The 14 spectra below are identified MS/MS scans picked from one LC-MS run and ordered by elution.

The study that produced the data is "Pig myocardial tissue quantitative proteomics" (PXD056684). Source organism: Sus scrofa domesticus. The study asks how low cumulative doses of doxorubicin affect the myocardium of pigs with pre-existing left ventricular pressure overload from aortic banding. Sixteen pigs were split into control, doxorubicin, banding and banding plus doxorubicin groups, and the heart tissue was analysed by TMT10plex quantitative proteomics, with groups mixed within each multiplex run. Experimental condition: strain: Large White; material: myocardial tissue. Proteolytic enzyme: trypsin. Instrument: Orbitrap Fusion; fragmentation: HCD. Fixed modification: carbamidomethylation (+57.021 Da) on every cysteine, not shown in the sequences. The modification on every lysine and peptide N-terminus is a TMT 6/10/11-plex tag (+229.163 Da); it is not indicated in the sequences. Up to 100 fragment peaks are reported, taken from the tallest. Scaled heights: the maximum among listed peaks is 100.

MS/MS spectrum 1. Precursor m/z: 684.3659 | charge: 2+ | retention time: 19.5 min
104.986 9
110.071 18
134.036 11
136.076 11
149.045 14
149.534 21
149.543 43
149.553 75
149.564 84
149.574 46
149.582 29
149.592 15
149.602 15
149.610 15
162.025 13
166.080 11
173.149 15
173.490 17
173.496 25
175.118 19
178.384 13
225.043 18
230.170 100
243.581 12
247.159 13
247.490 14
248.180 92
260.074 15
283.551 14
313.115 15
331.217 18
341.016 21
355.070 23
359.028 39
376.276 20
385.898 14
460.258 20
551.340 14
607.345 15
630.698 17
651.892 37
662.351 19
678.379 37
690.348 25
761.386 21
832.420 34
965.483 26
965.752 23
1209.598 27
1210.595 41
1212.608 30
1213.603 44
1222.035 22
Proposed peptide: ETTEAACK (0.85); else TETEAACK (0.05)
These differ by one swap of neighbours.
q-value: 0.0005; Neutral mass: 1366.717 Da; Stretches of unproven order: E1-T2, T3-E4
Fragment assignments (first sequence): 230.170: tag ion, 678.379: y4, 832.420: b6, 690.348: b4, 761.386: b5, 376.276: y1, 460.258: b2, 662.351: a4, 331.217: a1, 607.345: y3

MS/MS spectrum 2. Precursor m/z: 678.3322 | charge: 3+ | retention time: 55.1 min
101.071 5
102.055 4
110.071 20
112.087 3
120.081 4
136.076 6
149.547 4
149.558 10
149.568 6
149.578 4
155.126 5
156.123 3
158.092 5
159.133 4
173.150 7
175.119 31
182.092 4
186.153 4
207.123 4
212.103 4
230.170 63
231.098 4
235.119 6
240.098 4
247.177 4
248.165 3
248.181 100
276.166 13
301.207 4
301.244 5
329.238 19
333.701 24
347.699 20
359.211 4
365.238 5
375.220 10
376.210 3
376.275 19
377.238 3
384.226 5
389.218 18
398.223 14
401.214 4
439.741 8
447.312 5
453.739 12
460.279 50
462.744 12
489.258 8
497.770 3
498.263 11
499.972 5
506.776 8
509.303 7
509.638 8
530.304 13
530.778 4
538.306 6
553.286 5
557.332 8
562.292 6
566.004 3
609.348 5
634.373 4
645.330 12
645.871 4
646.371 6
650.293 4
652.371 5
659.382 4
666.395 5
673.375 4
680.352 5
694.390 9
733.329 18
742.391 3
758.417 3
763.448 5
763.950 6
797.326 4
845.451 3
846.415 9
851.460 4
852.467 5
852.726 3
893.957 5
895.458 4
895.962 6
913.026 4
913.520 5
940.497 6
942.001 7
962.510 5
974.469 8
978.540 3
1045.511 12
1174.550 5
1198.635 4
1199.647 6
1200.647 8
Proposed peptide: VMPHTEAQIM(ox)NMETR (0.95)
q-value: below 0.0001; Neutral mass: 2031.975 Da; Stretches of unproven order: N11-E13
Fragment assignments: 230.170: tag ion, 460.279: b2, 175.119: y1, 347.699: b4 2+, 110.071: imm. H, 329.238: b1, 389.218: b5-H2O 2+, 733.329: y6-CH4SO, 398.223: b5 2+, 276.166: y2, 462.744: b6 2+, 453.739: b6-H2O 2+, 1045.511: y9-CH4SO, 498.263: b7 2+, 694.390: b4, 846.415: y7-CH4SO, 557.332: b3, 974.469: y8-CH4SO, 489.258: b7-H2O 2+, 562.292: b8 2+, 553.286: b8-H2O 2+, 158.092: y1-NH3, 301.244: a1, 101.071: imm. Q, 1174.550: y10-CH4SO, 666.395: a4, 102.055: imm. E, 650.293: y5, 797.326: y6, 112.087: imm. R-NH3

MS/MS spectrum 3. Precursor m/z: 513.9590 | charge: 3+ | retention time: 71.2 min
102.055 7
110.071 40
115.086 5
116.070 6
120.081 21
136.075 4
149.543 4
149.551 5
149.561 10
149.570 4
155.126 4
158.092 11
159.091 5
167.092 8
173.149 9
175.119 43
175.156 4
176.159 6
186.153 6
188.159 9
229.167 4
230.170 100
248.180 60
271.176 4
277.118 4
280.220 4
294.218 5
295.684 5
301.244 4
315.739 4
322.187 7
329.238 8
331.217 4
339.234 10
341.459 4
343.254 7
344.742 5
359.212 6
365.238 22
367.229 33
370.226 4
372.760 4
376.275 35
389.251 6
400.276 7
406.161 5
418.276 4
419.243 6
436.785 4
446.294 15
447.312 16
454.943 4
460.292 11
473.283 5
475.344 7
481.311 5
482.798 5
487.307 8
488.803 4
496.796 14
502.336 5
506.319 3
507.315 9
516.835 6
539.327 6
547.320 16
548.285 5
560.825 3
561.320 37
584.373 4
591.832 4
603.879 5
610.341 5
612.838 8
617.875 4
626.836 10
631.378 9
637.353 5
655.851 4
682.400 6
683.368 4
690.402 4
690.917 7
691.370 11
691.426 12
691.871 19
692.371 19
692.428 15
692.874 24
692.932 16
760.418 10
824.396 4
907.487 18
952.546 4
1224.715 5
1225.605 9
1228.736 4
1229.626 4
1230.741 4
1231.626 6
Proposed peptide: EKFEEMIR (0.99)
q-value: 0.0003; Neutral mass: 1538.855 Da; Stretches of unproven order: F3-E4
Fragment assignments: 230.170: tag ion, 175.119: y1, 561.320: b5 2+, 120.081: imm. F, 496.796: b4 2+, 158.092: y1-NH3, 626.836: b6 2+, 102.055: imm. E, 419.243: y3, 359.212: b1, 548.285: y4, 271.176: y2-NH3, 824.396: y6, 331.217: a1

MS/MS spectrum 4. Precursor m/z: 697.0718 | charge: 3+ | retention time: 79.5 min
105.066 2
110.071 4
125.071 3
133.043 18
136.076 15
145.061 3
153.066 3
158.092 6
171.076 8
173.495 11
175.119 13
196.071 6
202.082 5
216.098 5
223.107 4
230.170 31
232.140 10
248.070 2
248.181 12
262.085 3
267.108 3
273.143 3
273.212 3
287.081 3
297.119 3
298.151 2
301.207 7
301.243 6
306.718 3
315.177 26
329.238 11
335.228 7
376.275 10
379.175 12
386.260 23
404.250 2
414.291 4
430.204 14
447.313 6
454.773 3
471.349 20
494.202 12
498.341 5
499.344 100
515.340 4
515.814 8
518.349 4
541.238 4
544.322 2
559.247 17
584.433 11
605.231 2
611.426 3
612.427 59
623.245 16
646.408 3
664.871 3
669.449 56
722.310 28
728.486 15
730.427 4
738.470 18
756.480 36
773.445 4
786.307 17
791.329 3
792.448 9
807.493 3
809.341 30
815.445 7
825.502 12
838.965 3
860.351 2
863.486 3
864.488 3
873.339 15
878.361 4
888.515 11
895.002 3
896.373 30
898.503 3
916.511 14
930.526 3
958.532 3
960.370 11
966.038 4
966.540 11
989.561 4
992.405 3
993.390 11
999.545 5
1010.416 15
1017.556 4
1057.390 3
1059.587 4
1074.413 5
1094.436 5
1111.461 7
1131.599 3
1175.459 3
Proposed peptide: ALTSQLTDKELAQGR (0.90)
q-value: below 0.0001; Neutral mass: 2088.194 Da; Stretches of unproven order: S4-Q5, L6-D8, K9-E10, L11-Q13
Fragment assignments: 230.170: tag ion, 175.119: y1, 825.502: b6-H2O, 232.140: y2, 515.814: y7 2+, 301.207: b1, 158.092: y1-NH3, 730.427: b5, 414.291: b2, 515.340: b3, 1059.587: b8, 773.445: b10 2+, 895.002: y14 2+, 273.212: a1, 544.322: y5
Likely also present: VGLIGSCTNSSYEDM(ox)GR, 3+, precursor 697.66. Ions: 379.175: y3, 386.260: b2, 494.202: y4, 499.344: b3, 612.427: b4, 623.245: y5, 669.449: b5, 756.480: b6, 786.307: y6, 873.339: y7, 916.511: b7, 960.370: y8, 1017.556: b8, 1074.413: y9, 1131.599: b9, 1175.459: y10

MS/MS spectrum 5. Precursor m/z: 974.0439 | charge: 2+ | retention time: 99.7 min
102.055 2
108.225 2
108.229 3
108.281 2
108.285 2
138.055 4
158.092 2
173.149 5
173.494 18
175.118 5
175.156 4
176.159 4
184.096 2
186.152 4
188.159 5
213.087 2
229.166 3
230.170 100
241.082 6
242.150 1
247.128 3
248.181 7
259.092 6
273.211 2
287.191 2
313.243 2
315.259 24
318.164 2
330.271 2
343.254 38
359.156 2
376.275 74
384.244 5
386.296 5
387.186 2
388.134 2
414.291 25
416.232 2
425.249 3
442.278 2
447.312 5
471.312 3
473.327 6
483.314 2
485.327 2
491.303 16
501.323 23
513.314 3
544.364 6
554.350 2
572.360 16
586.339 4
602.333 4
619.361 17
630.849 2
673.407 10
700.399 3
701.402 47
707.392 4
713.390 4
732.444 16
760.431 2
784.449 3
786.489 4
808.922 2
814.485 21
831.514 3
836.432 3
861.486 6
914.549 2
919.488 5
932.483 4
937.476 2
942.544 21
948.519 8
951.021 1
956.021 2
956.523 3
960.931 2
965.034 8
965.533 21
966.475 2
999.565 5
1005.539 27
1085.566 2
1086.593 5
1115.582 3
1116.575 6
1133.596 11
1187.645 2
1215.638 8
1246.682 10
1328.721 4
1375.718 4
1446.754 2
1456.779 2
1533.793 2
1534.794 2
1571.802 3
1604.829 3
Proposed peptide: LASAELQGSELQDK (0.99)
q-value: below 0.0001; Neutral mass: 1946.073 Da; Stretches of unproven order: none
Fragment assignments: 230.170: tag ion, 376.275: y1, 701.402: b5, 343.254: b1, 1005.539: y7, 414.291: b2, 315.259: a1, 501.323: b3, 942.544: b7, 965.533: prec-NH3 2+, 814.485: b6, 619.361: y3, 732.444: y4, 572.360: b4, 491.303: y2, 1133.596: y8, 1246.682: y9, 673.407: a5, 1215.638: b10, 948.519: y6, 965.034: prec-H2O 2+, 861.486: y5, 1116.575: y8-NH3, 544.364: a4, 473.327: a3, 999.565: b8, 386.296: a2, 1086.593: b9, 1328.721: b11, 602.333: y3-NH3, 786.489: a6, 1375.718: y10, 1571.802: b13, 1115.582: y8-H2O, 1604.829: y13, 1456.779: b12, 102.055: imm. E, 1187.645: a10, 554.350: b4-H2O, 914.549: a7, 1534.794: y12 isotope, 1446.754: y11, 1533.793: y12, 483.314: b3-H2O, 359.156: internal ASAE, 387.186: internal GSEL, 242.150: internal LQ

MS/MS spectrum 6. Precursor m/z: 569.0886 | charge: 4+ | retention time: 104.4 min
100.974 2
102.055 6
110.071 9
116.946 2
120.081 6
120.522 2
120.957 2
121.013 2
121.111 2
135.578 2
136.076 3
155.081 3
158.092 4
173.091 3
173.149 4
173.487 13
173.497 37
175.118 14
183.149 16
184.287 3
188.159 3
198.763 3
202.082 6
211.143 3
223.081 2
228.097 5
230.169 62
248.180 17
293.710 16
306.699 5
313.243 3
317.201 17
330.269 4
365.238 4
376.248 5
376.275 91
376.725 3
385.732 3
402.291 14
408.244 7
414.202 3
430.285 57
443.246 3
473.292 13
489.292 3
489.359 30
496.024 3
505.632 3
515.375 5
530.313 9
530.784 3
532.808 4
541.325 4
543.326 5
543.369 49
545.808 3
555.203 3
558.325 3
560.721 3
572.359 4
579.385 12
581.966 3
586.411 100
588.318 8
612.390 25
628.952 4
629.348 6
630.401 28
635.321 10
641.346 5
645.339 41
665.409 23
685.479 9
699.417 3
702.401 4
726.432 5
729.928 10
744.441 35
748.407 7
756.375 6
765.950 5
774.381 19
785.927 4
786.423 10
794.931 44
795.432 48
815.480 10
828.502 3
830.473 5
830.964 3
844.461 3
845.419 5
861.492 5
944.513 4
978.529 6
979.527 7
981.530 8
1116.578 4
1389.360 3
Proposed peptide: SLLSNAEGDKDVPIK (0.99)
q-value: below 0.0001; Neutral mass: 2272.325 Da; Stretches of unproven order: G8-D9, K10-D11
Fragment assignments: 586.411: y3, 376.275: y1, 230.169: tag ion, 430.285: b2, 543.369: b3, 795.432: b11 2+ isotope, 794.931: b11 2+, 645.339: internal GDKD, 744.441: b5, 489.359: y2, 630.401: b4, 612.390: b4-H2O, 665.409: y8 2+, 317.201: b1, 183.149: internal PI-CO, 293.710: y3 2+, 402.291: a2, 473.292: internal DK, 579.385: y6 2+, 815.480: b6, 786.423: b11-NH3 2+, 729.928: y9 2+, 685.479: y4, 530.313: internal GDK, 588.318: internal DKD, 202.082: internal SN, 102.055: imm. E, 515.375: a3, 726.432: b5-H2O, 1116.578: b9, 572.359: internal KDV, 785.927: b11-H2O 2+, 844.461: b12 2+, 211.143: internal PI

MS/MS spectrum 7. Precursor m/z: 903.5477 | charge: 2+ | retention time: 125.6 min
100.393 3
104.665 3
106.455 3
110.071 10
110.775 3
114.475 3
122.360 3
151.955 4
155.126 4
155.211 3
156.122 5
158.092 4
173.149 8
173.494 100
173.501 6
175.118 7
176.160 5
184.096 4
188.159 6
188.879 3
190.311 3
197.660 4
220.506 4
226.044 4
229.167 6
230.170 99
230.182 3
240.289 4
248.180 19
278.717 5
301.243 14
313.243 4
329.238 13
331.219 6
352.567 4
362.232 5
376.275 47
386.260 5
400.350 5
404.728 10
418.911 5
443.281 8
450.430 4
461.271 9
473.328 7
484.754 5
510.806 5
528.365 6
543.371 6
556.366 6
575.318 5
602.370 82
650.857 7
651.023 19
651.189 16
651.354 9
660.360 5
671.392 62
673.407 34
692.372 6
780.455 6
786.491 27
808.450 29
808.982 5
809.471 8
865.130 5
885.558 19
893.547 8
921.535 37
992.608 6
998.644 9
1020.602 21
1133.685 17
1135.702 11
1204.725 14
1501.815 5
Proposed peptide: VGGLDHLVLAPEK (0.99)
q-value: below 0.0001; Neutral mass: 1805.081 Da; Stretches of unproven order: P11-E12
Fragment assignments: 230.170: tag ion, 602.370: y3, 671.392: b5, 376.275: y1, 921.535: b7, 673.407: y4, 808.450: b6, 786.491: y5, 1020.602: b8, 885.558: y6, 1133.685: b9, 1204.725: b10, 301.243: a1, 329.238: b1, 1135.702: y8, 110.071: imm. H, 404.728: b6 2+, 998.644: y7, 461.271: b7 2+, 443.281: b3, 992.608: a8, 780.455: a6, 556.366: b4, 510.806: b8 2+, 386.260: b2

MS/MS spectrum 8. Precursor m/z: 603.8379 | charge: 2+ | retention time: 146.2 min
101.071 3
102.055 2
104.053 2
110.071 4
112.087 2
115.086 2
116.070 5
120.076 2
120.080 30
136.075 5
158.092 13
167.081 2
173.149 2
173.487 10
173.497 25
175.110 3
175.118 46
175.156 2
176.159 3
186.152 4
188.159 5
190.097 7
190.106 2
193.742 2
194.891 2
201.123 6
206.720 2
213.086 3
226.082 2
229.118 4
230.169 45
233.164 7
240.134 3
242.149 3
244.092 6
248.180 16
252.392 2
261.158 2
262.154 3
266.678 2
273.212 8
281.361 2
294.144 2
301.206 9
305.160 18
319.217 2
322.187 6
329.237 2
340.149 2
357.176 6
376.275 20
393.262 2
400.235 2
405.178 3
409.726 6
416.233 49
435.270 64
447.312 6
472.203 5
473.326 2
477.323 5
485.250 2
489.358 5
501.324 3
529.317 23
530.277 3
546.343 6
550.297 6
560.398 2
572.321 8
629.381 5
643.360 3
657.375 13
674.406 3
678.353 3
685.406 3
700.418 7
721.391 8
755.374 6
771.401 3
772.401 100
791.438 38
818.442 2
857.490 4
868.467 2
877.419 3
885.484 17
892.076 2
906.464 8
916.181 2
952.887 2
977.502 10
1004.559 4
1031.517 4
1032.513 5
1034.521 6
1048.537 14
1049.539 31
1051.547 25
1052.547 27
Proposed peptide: ADLQDLFR (0.99)
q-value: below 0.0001; Neutral mass: 1205.661 Da; Stretches of unproven order: none
Fragment assignments: 772.401: b5, 435.270: y3, 416.233: b2, 175.118: y1, 230.169: tag ion, 791.438: y6, 120.080: imm. F, 529.317: b3, 305.160: y2-NH3, 885.484: b6, 657.375: b4, 158.092: y1-NH3, 301.206: b1, 906.464: y7, 273.212: a1, 233.164: internal LF-CO, 244.092: internal QD, 201.123: internal DL-CO, 322.187: y2, 755.374: b5-NH3, 357.176: internal DLQ, 550.297: y4, 629.381: a4, 472.203: internal DLQD, 857.490: a6, 229.118: internal DL, 501.324: a3, 101.071: imm. Q, 242.149: internal LQ, 678.353: y5, 261.158: internal LF, 112.087: imm. R-NH3

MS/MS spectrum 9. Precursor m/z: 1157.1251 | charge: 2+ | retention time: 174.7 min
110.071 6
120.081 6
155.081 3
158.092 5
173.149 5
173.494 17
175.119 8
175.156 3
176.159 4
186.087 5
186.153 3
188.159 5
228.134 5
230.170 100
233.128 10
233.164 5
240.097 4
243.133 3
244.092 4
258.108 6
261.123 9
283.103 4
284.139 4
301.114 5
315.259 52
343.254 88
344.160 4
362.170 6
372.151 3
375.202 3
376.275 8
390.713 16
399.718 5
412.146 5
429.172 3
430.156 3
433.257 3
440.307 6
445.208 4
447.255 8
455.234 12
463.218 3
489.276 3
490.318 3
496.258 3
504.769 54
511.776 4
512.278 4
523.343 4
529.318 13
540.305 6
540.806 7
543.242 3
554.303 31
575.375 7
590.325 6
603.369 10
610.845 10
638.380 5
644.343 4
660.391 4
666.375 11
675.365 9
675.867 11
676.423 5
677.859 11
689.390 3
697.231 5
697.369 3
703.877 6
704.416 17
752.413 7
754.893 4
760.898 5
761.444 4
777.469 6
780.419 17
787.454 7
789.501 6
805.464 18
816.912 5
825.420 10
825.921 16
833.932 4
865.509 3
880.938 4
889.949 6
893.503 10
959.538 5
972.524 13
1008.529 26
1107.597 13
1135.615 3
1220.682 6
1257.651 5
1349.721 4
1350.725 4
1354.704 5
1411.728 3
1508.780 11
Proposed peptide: LPYTTPGPPSTPWVTNVTR (0.99)
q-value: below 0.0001; Neutral mass: 2312.236 Da; Stretches of unproven order: P9-T11, P12-W13, N16-T18
Fragment assignments: 230.170: tag ion, 343.254: b1, 315.259: a1, 805.464: b5, 704.416: b4, 972.524: y8, 1508.780: y14, 677.859: y12 2+, 603.369: b3, 175.119: y1, 787.454: b5-H2O, 575.375: a3, 590.325: y5, 362.170: internal PYT, 777.469: a5, 440.307: b2, 1354.704: y12, 158.092: y1-NH3, 959.538: b7, 676.423: a4, 1257.651: y11, 344.160: internal PYT-H2O, 754.893: y14 2+, 1411.728: y13, 697.369: y13-H2O 2+, 689.390: y6, 463.218: internal PYTT, 489.276: y4

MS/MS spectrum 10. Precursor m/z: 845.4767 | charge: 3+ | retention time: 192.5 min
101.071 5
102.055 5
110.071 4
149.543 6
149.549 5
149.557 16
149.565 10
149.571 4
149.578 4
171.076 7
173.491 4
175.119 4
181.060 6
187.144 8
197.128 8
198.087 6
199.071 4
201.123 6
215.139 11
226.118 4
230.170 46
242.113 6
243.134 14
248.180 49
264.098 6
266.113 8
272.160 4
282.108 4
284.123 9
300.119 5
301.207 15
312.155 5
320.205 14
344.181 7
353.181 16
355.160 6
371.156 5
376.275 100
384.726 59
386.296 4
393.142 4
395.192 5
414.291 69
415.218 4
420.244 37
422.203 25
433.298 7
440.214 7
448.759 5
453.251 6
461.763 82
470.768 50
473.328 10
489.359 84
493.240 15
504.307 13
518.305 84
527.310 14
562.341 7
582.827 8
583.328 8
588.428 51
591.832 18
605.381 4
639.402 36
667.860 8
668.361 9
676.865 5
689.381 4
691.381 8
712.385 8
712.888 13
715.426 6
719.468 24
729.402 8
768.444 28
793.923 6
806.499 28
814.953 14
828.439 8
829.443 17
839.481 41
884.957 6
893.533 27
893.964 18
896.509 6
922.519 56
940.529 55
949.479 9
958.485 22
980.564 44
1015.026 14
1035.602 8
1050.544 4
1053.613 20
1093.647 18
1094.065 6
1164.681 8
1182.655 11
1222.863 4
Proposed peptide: ALPQEATIESTAISSSMVIK (0.99)
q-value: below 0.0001; Neutral mass: 2533.408 Da; Stretches of unproven order: P3-Q4, S10-T11
Fragment assignments: 376.275: y1, 489.359: y2, 414.291: b2, 922.519: b7-H2O, 940.529: b7, 588.428: y3, 230.170: tag ion, 980.564: y7, 839.481: b6, 639.402: b4, 806.499: y5, 768.444: b5, 893.533: y6, 719.468: y4, 1053.613: b8, 1093.647: y8, 301.207: b1, 243.134: internal IE, 1182.655: b9, 215.139: internal TI, 1035.602: b8-H2O, 187.144: internal TI-CO, 197.128: internal TI-H2O, 1164.681: y9, 344.181: internal TIE, 355.160: internal PQE, 201.123: internal IS, 102.055: imm. E, 101.071: imm. Q, 272.160: internal AIS, 386.296: a2, 415.218: internal EATI, 226.118: internal PQ, 393.142: internal SSSM

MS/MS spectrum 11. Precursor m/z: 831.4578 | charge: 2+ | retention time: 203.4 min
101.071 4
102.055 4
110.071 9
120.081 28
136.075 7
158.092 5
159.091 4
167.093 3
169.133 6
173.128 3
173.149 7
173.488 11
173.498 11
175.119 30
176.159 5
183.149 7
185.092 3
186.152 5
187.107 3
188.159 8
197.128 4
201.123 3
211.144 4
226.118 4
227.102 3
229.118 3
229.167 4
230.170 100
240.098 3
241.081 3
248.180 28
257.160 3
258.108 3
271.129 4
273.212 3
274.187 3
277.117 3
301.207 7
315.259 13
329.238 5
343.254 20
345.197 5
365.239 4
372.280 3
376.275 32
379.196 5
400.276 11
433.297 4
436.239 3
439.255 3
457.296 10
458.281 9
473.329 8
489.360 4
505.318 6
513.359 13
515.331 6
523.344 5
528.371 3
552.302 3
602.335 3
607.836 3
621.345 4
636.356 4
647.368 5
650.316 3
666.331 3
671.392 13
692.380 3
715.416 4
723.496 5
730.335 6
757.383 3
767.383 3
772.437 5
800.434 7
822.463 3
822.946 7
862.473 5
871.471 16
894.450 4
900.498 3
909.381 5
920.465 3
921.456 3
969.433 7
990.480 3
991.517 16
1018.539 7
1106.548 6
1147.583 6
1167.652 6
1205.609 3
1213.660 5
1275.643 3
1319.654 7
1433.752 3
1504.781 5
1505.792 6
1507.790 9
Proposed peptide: LNVDEAFEQLVR (0.99)
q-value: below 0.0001; Neutral mass: 1660.901 Da; Stretches of unproven order: none
Fragment assignments: 230.170: tag ion, 175.119: y1, 120.081: imm. F, 343.254: b1, 871.471: b6, 991.517: y8, 671.392: b4, 315.259: a1, 457.296: b2, 822.946: prec-NH3 2+, 1018.539: b7, 1319.654: y11, 800.434: b5, 515.331: y4, 1106.548: y9, 1147.583: b8, 158.092: y1-NH3, 862.473: y7, 772.437: a5, 101.071: imm. Q, 102.055: imm. E, 1275.643: b9, 1205.609: y10, 257.160: y2-NH3, 274.187: y2, 528.371: a3

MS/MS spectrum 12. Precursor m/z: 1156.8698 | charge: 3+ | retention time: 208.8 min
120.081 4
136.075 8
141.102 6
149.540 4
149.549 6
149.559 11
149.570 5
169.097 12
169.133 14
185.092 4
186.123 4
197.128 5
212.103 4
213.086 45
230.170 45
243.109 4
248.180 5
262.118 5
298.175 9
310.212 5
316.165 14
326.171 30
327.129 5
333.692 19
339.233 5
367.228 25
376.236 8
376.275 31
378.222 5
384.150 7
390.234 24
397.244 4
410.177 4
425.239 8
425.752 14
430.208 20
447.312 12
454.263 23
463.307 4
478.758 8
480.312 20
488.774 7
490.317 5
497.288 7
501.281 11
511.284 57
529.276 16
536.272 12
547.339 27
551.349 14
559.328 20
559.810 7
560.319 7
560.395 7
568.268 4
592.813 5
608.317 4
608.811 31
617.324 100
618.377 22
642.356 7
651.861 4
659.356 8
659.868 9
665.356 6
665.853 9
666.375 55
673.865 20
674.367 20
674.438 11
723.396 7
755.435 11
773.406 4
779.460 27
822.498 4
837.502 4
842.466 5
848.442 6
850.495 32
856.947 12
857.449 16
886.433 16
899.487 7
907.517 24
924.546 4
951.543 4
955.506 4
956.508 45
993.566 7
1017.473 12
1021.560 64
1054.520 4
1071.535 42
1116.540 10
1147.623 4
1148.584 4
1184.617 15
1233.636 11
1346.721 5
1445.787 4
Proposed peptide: TLDPDDMVYCGTYDNALDNDNYNLAK (0.90)
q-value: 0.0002; Neutral mass: 3467.588 Da; Stretches of unproven order: T1-D3, P4-D6, Y9-D20
Fragment assignments: 230.170: tag ion, 376.275: y1, 559.328: b3, 886.433: b6, 1017.473: b7, 447.312: y2, 674.438: y4, 1116.540: b8, 136.075: imm. Y, 560.395: y3, 837.502: y5, 951.543: y6

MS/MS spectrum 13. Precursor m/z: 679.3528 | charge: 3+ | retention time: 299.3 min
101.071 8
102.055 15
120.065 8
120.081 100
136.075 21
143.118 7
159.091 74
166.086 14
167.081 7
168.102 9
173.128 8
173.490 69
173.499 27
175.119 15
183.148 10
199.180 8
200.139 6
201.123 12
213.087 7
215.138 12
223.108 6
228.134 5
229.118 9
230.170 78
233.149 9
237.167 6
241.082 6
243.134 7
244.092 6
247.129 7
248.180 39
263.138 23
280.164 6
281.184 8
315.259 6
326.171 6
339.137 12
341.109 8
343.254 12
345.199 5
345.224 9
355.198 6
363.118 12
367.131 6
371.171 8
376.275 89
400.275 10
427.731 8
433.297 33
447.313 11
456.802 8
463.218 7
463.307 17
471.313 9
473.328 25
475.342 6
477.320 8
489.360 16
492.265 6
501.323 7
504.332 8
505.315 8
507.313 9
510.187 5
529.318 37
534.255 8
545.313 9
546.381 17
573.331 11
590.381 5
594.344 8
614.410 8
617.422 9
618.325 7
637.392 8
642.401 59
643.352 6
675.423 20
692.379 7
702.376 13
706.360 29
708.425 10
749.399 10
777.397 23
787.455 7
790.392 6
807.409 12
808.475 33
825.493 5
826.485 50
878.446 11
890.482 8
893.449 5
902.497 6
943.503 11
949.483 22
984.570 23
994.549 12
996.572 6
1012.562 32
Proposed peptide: DFVDALEDSLEEVAVR (0.90)
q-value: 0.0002; Neutral mass: 2035.037 Da; Stretches of unproven order: V3-D4, E7-D8, S9-L10, E12-V13, A14-V15
Fragment assignments: 120.081: imm. F, 230.170: tag ion, 706.360: b4, 777.397: b5, 175.119: y1, 102.055: imm. E, 702.376: y6, 573.331: y5, 749.399: a5, 345.224: y3, 890.482: b6, 492.265: b2, 902.497: y8, 345.199: b1

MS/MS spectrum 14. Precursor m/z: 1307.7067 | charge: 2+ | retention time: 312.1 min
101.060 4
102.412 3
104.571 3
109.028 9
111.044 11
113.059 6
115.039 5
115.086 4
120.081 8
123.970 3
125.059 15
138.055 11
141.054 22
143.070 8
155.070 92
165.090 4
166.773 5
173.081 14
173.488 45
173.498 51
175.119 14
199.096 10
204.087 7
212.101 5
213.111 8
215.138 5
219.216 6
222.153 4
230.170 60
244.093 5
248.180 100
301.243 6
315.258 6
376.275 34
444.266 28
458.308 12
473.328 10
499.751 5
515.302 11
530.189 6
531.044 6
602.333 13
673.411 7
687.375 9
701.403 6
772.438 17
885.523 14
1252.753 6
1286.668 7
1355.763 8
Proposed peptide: VDASVALVCDLQNTVINDLIGR (0.90)
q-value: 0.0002; Neutral mass: 2613.399 Da; Stretches of unproven order: V1-D2, V8-D10, L11-I16, N17-D18, L19-G21
Fragment assignments: 230.170: tag ion, 444.266: b2, 772.438: b6, 885.523: b7, 175.119: y1, 602.333: b4, 458.308: y4, 515.302: b3, 687.375: y6, 1355.763: y12, 673.411: a5, 301.243: a1, 701.403: b5